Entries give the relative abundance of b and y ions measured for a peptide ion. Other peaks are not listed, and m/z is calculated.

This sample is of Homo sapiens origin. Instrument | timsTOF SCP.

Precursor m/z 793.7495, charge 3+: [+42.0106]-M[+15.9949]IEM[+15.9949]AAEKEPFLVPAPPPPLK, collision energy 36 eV
408.753 / 100 y8^2+
454.302 / 70 y4
458.287 / 25 y9^2+
551.355 / 41 y5
554.238 / 54 b9^2+
579.215 / 67 b4
648.408 / 38 y6
650.252 / 24 b5
676.299 / 48 b11^2+
721.290 / 26 b6
816.498 / 45 y8
915.566 / 52 y9
1028.650 / 31 y10
1107.470 / 43 b9

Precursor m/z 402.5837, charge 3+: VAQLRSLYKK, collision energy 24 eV
275.208 / 80 y2
438.271 / 62 y3
454.290 / 100 y7^2+
518.319 / 78 y8^2+
553.838 / 76 y9^2+
794.488 / 49 y6

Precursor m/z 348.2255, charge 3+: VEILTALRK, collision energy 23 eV
407.779 / 83 y7^2+
416.298 / 42 y3
487.335 / 27 y4
588.383 / 100 y5
701.467 / 51 y6
814.551 / 28 y7

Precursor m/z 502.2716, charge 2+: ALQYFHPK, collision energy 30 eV
244.166 / 78 y2
313.187 / 50 b3
381.224 / 63 y3
476.250 / 26 b4
623.319 / 36 b5
691.356 / 100 y5
819.415 / 76 y6
932.499 / 44 y7

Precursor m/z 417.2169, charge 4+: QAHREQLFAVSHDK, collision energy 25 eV
200.103 / 52 b2
262.140 / 41 y2
311.656 / 64 b5^2+
375.686 / 21 b6^2+
399.199 / 100 y3
432.228 / 93 b7^2+
486.231 / 70 y4
493.263 / 67 b4
585.299 / 53 y5
587.299 / 44 y10^2+
622.306 / 56 b5
656.336 / 60 y6
750.364 / 23 b6
803.405 / 31 y7
863.448 / 25 b7
916.489 / 44 y8
1010.517 / 11 b8

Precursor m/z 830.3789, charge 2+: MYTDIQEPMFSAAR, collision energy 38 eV
295.111 / 100 b2
317.193 / 38 y3
396.159 / 68 b3
404.225 / 81 y4
511.186 / 56 b4
551.294 / 69 y5
624.270 / 49 b5
752.328 / 79 b6
779.387 / 92 y7
881.371 / 59 b7
908.429 / 57 y8
1036.488 / 16 y9
1149.572 / 49 y10
1264.599 / 45 y11

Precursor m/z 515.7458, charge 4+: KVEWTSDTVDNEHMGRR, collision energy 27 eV
328.674 / 29 y5^2+
357.213 / 37 b3
393.195 / 65 y6^2+
450.217 / 100 y7^2+
507.730 / 48 y8^2+
519.282 / 26 y4
543.293 / 17 b4
557.265 / 37 y9^2+
607.788 / 61 y10^2+
644.340 / 31 b5
656.341 / 24 y5
665.302 / 44 y11^2+
708.818 / 29 y12^2+
731.372 / 14 b6
759.342 / 40 y13^2+
846.399 / 23 b7
899.426 / 50 y7
947.447 / 29 b8

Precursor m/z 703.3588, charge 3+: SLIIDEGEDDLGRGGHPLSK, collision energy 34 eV
314.207 / 30 b3
427.292 / 24 b4
444.282 / 16 y4
511.299 / 12 y10^2+
542.318 / 13 b5
568.812 / 16 y11^2+
581.341 / 14 y5
626.326 / 20 y12^2+
671.361 / 13 b6
690.847 / 16 y13^2+
719.358 / 33 y14^2+
783.879 / 24 y15^2+
832.897 / 16 b16^2+
841.392 / 100 y16^2+
897.935 / 28 y17^2+
954.477 / 16 y18^2+
1021.590 / 14 y10

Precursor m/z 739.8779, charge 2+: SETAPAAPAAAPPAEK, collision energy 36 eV
318.130 / 100 b3
389.167 / 58 b4
486.219 / 75 b5
541.298 / 66 y5
557.257 / 41 b6
628.294 / 64 b7
683.372 / 72 y7
851.462 / 59 y9
993.536 / 21 y11
1090.589 / 18 y12

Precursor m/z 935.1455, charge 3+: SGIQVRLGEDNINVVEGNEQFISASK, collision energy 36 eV
234.145 / 19 y2
305.182 / 17 y3
386.203 / 13 b4
392.214 / 57 y4
485.272 / 12 b5
505.298 / 33 y5
512.259 / 9 y9^2+
528.278 / 12 b10^2+
540.770 / 12 y10^2+
585.299 / 19 b11^2+
605.291 / 25 y11^2+
641.373 / 15 b6
641.841 / 51 b12^2+
652.366 / 27 y6
654.825 / 37 y12^2+
698.863 / 47 b13^2+
704.359 / 11 y13^2+
748.397 / 100 b14^2+
754.457 / 10 b7
761.381 / 11 y14^2+
780.425 / 28 y7
797.931 / 41 b15^2+
811.478 / 17 b8
817.923 / 11 y15^2+
862.452 / 75 b16^2+
874.944 / 12 y16^2+
890.963 / 24 b17^2+
909.468 / 11 y8
932.458 / 10 y17^2+
940.521 / 5 b9
947.984 / 7 b18^2+
996.979 / 13 y18^2+
1012.506 / 9 b19^2+
1023.511 / 10 y9
1025.490 / 8 y19^2+
1055.548 / 9 b10
1076.535 / 12 b20^2+
1080.532 / 23 y10
1150.069 / 11 b21^2+
1160.082 / 4 y21^2+
1169.591 / 7 b11
1206.611 / 13 b22^2+
1209.575 / 15 y11
1209.617 / 5 y22^2+
1273.646 / 14 y23^2+
1282.675 / 5 b12
1285.646 / 7 b24^2+
1308.643 / 19 y12
1396.718 / 2 b13
1407.711 / 6 y13
1495.786 / 6 b14
1521.754 / 7 y14
1594.855 / 10 b15

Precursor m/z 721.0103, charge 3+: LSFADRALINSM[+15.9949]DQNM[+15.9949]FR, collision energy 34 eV
322.187 / 4 y2
437.743 / 30 b8^2+
469.223 / 19 y3
487.197 / 2 y7^2+
494.285 / 23 b9^2+
530.713 / 32 y8^2+
583.266 / 17 y4
587.734 / 22 y9^2+
711.324 / 6 y5
874.478 / 100 b8
987.562 / 33 b9
1174.462 / 22 y9
1287.546 / 11 y10

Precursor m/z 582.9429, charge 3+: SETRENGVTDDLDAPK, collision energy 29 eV
315.203 / 86 y3
474.231 / 23 b4
603.273 / 50 b5
658.341 / 54 y6
717.316 / 26 b6
765.873 / 89 y14^2+
773.368 / 93 y7
774.338 / 29 b7
830.395 / 100 y15^2+
873.406 / 50 b8
874.415 / 77 y8

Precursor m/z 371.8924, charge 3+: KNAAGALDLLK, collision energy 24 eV
371.198 / 100 b8^2+
373.281 / 82 y3
488.308 / 59 y4
513.278 / 63 b6
626.362 / 75 b7
672.429 / 52 y6

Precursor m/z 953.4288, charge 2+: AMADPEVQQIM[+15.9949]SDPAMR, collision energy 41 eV
306.159 / 54 y2
389.149 / 100 b4
474.249 / 78 y4
486.202 / 31 b5
589.276 / 44 y5
615.244 / 32 b6
676.308 / 42 y6
714.313 / 62 b7
823.344 / 48 y7
842.371 / 46 b8
936.428 / 67 y8
970.430 / 36 b9
1064.486 / 40 y9
1083.514 / 47 b10
1192.545 / 35 y10
1230.549 / 18 b11
1291.613 / 32 y11
1420.656 / 28 y12
1432.608 / 50 b13
1517.709 / 39 y13